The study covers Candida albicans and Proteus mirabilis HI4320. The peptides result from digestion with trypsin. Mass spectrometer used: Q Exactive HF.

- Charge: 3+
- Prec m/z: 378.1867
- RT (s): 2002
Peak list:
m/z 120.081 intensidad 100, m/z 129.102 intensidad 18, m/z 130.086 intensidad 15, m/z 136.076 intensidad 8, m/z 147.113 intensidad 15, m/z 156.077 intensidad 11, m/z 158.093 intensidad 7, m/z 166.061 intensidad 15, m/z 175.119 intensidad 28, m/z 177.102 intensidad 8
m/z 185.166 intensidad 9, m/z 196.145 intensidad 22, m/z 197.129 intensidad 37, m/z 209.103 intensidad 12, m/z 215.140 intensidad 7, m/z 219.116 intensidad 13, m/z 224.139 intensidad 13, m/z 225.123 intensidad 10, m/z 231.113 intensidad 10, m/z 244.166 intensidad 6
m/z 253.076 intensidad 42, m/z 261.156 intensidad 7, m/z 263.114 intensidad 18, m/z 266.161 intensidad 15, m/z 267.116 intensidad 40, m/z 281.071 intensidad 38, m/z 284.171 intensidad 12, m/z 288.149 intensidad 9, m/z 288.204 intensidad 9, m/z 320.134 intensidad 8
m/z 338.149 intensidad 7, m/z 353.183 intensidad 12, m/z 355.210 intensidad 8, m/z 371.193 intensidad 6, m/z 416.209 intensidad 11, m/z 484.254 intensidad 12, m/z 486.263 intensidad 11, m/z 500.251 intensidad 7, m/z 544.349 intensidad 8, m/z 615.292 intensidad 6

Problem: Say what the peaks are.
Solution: 120.081 -> immonium F | 129.102 -> y1-H2O+ | 130.086 -> y1-NH3+ | 147.113 -> y1+ | 224.139 -> b2-H2O+ | 225.123 -> b2-NH3+ | 266.161 -> y2-H2O+ | 284.171 -> y2+ | 320.134 -> int EAH-H2O | 338.149 -> int EAH | 353.183 -> b3-H2O+ | 355.210 -> y3+ | 371.193 -> b3+ | 484.254 -> y4+ | 500.251 -> b4-H2O+ | 615.292 -> y5+

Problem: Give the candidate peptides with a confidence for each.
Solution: QLEFMEAHK, probability 99%

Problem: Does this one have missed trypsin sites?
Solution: Missed cleavages: none.

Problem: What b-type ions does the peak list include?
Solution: b3.